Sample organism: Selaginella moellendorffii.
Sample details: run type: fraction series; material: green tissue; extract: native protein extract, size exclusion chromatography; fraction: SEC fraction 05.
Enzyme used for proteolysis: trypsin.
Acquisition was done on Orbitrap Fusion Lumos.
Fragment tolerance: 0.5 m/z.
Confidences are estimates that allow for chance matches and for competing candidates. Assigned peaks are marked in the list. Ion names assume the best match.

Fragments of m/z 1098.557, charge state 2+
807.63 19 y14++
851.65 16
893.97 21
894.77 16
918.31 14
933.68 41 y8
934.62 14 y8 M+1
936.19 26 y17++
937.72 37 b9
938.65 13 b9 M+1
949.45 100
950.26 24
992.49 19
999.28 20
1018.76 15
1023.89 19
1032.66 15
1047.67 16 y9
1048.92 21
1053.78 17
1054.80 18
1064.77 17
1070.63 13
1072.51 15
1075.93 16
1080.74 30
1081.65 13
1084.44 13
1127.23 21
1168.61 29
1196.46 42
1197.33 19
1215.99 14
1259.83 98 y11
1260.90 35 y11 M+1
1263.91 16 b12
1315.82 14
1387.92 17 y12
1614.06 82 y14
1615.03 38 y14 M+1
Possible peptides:
* LVIAGEPEQPDNPWGVTAFR (highly likely)
Chemical formula: C100H150N26O30
Explained intensity: 43%
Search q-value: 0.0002
Precursor neutral mass: 2195.099 Da